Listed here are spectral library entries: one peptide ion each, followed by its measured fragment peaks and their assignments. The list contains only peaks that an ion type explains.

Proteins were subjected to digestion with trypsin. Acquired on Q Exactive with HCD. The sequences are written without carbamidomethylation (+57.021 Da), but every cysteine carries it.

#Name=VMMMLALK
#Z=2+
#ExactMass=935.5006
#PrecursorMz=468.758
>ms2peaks
72.081:100 imm. V, 84.081:11 imm. K-NH3, 86.097:33 imm. L/I, 104.053:26 imm. M, 129.102:15 y1-H2O, 130.086:7 y1-NH3
147.113:17 y1, 185.128:3 int(LA), 203.121:66 a2, 217.135:3 int(ML-CO), 231.116:14 b2, 235.092:6 int(MM-CO)
245.132:4 int(ML), 260.197:13 y2, 263.088:16 int(MM), 316.169:13 int(MLA), 331.234:12 y3, 376.172:15 int(MML)
394.128:3 int(MMM), 429.253:3 int(MLAL), 444.318:8 y4, 447.209:14 int(MMLA), 575.359:8 y5, 706.398:19 y6
837.436:5 y7
Estimated confidence: very high, 99%

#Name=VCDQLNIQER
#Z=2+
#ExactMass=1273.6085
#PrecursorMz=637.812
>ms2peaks
101.071:27 imm. Q, 102.055:18 imm. E, 133.043:28 imm. C(cam), 175.119:68 y1, 232.111:29 a2, 260.104:52 b2
304.161:23 y2, 375.129:14 b3, 404.122:32 int(CDQ), 432.220:41 y3, 545.304:29 y4, 659.346:74 y5
772.430:54 y6, 883.467:20 y7-NH3, 900.488:44 y7, 1015.515:100 y8
Estimated confidence: very high, 99%

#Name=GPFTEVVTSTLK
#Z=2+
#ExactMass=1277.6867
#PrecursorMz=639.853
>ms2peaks
102.055:17 imm. E, 120.081:76 imm. F, 127.087:84 a2, 129.102:98 y1-H2O, 130.086:18 y1-NH3, 147.113:29 y1
155.081:100 b2, 187.144:22 int(TL-CO), 197.128:22 int(TL-H2O), 201.123:11 int(VT), 215.139:13 int(TL), 260.197:9 y2
302.150:16 b3, 448.275:13 y4, 549.324:21 y5, 648.396:19 y6, 747.462:22 y7, 876.504:20 y8
977.551:27 y9, 1124.618:13 y10
Estimated confidence: very high, 99%

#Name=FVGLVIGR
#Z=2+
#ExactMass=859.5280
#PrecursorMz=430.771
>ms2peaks
72.081:37 imm. V, 86.097:33 imm. L/I, 120.081:100 imm. F, 143.118:5 int(GL-CO), 171.113:4 int(GL), 175.119:10 y1
219.149:60 a2, 247.143:10 b2, 270.180:8 int(VGL), 304.165:6 b3, 328.197:4 y3-NH3, 345.223:6 y3
444.292:12 y4, 614.398:50 y6, 713.460:3 y7
Estimated confidence: very high, 98%